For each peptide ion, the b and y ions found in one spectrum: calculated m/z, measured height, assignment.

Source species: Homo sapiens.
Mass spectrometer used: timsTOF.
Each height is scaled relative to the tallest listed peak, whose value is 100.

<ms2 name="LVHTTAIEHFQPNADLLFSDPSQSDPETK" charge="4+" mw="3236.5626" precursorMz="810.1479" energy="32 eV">
<mzs>451.266 474.256 494.733 552.246 589.283 595.762 639.336 669.296 676.315 725.838 744.883 804.373 837.915 891.405 894.457 950.999 988.458 1002.537 1068.050 1103.485 1125.563 1190.517 1277.664 1337.586</mzs>
<intensities>41.16 51.32 100.00 23.01 39.82 40.26 28.76 15.49 28.76 37.62 45.14 41.60 46.90 22.12 39.38 16.37 27.44 24.78 15.04 21.68 24.34 55.32 17.26 13.27</intensities>
<annotation>"b4" "y4" "y9++" "y10++" "y5" "y11++" "b11++" "y12++" "y6" "y13++" "b13++" "y7" "b15++" "y8" "b16++" "b17++" "y9" "b9" "b19++" "y10" "b20++" "y11" "b11" "y12"</annotation>
</ms2>

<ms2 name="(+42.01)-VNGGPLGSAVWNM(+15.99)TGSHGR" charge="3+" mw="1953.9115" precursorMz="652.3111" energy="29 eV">
<mzs>616.285 637.330 862.396 890.907 894.468</mzs>
<intensities>44.32 80.42 100.00 82.99 20.61</intensities>
<annotation>"y11++" "b7" "b17++" "b18++" "b10"</annotation>
</ms2>

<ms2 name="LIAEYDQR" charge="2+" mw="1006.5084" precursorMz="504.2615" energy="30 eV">
<mzs>303.178 418.204 427.255 581.268 705.345 710.310 781.348 894.432</mzs>
<intensities>46.48 22.41 31.45 31.45 18.73 38.45 100.00 30.76</intensities>
<annotation>"y2" "y3" "b4" "y4" "b6" "y5" "y6" "y7"</annotation>
</ms2>

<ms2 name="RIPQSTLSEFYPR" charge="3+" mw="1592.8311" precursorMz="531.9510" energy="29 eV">
<mzs>270.192 272.172 342.195 367.245 435.235 442.253 495.304 582.303 582.336 662.830 683.383 711.346 796.468 798.378 883.500 911.462 1012.510 1012.542 1099.542</mzs>
<intensities>27.61 100.00 30.66 66.89 38.04 66.89 59.52 80.37 30.66 71.14 51.51 62.60 31.30 29.44 49.68 54.59 32.52 47.24 46.02</intensities>
<annotation>"b2" "y2" "b6++" "b3" "y3" "b8++" "b4" "y4" "b5" "y11++" "b6" "y5" "b7" "y6" "b8" "y7" "y8" "b9" "y9"</annotation>
</ms2>

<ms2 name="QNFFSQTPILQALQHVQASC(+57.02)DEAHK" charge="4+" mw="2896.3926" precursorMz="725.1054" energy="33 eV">
<mzs>243.109 355.209 390.177 484.251 537.246 599.278 624.278 641.286 752.336 759.309 761.857 797.376 846.341 853.384 861.405 917.378 917.947 950.437 974.489 1023.015 1045.437 1063.521 1073.539 1144.505 1176.605 1181.084 1281.564 1375.700 1409.623 1522.707</mzs>
<intensities>18.03 20.61 46.36 29.61 38.21 63.96 36.06 45.07 60.94 28.32 28.32 25.76 40.33 72.95 36.06 30.05 100.00 35.21 24.46 65.67 18.03 18.03 15.45 50.63 38.62 40.33 30.91 24.04 12.88 21.89</intensities>
<annotation>"b2" "y3" "b3" "y4" "b4" "y5" "b5" "y11++" "b6" "y6" "y13++" "y14++" "y7" "b7" "y15++" "y8" "y16++" "b8" "y17++" "y18++" "y9" "b9" "y19++" "y10" "b10" "y21++" "y11" "b12" "y12" "y13"</annotation>
</ms2>

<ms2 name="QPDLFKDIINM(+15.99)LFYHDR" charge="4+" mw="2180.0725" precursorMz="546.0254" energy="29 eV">
<mzs>290.146 341.146 425.714 427.205 499.232 590.268 601.298 612.795 669.337 722.879 726.851 737.337 850.421 864.432 1111.499</mzs>
<intensities>29.54 85.79 44.90 100.00 78.42 60.79 21.02 73.88 12.50 98.29 40.92 52.29 35.79 36.94 28.42</intensities>
<annotation>"y2" "b3" "y6++" "y3" "y7++" "y4" "b5" "y9++" "y10++" "b12++" "y11++" "y5" "y6" "y13++" "y8"</annotation>
</ms2>

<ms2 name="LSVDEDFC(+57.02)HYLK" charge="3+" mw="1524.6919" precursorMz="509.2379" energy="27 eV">
<mzs>260.197 423.260 434.213 491.726 552.227 556.247 560.319 613.761 663.295 706.811 720.350 867.418 982.445 1111.488 1226.515 1266.510</mzs>
<intensities>21.01 25.73 50.88 9.47 33.42 55.62 32.84 100.00 48.22 57.71 19.53 23.38 15.98 18.35 19.53 15.38</intensities>
<annotation>"y2" "y3" "y6++" "y7++" "b9++" "y8++" "y4" "y9++" "y10++" "y11++" "y5" "y6" "y7" "y8" "y9" "b10"</annotation>
</ms2>